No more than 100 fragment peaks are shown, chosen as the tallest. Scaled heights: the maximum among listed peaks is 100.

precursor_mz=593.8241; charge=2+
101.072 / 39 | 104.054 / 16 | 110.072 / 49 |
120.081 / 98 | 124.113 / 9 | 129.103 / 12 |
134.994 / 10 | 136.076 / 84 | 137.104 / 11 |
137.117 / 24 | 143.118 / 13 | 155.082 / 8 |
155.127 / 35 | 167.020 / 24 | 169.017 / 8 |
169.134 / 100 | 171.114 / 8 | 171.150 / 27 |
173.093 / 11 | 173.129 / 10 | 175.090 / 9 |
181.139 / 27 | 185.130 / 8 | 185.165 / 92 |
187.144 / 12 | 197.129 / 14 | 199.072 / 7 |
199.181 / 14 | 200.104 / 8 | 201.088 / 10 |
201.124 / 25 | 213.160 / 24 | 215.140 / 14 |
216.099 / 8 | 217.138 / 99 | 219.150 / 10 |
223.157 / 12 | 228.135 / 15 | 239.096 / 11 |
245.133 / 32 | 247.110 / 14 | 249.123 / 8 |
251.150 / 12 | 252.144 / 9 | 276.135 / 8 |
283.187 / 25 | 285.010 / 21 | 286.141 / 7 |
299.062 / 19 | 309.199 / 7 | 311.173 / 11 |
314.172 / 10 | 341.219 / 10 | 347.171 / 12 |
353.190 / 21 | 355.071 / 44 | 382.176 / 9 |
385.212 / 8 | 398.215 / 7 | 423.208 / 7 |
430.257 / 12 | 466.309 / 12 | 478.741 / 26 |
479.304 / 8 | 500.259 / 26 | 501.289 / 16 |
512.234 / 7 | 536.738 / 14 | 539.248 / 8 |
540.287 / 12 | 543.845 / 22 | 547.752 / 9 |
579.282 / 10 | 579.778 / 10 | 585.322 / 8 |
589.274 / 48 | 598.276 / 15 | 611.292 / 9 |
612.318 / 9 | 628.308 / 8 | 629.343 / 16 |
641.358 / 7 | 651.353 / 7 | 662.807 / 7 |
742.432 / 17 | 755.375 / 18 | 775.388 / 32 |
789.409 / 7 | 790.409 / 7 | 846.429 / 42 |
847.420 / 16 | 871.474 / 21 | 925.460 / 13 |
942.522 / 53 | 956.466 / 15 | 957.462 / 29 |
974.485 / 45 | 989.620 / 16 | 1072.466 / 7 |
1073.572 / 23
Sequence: IMAELQAFQK(+8) (99%)
Chemical formula: C47[13C]6H87N11[15N]2O15S
Calculated monoisotopic mass: 1185.6307 Da
Explained intensity: 28%
Bond coverage: 9 of 9
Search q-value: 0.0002
Taxon: Homo sapiens
Order not shown by the fragments: none
Assigned peaks:
m/z 101.072: imm. Q
m/z 104.054: imm. M
m/z 120.081: imm. F
m/z 137.117: y1-H2O+
m/z 155.127: y1+
m/z 217.138: a2+
m/z 245.133: b2+
m/z 283.187: y2+
m/z 314.172: internal AEL
m/z 347.171: internal QAF
m/z 430.257: y3+
m/z 501.289: y4+
m/z 540.287: b5-H2O+
m/z 612.318: y5-NH3+
m/z 629.343: y5+
m/z 742.432: y6+
m/z 871.474: y7+
m/z 942.522: y8+
m/z 1073.572: y9+

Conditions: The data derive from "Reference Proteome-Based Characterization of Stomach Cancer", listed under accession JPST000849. Derived from Homo sapiens. Experimental condition: strain: SNU-16; material: cells; health: stomach cancer; fraction: fraction 6. The protease here was trypsin. Instrument: Q Exactive, HCD.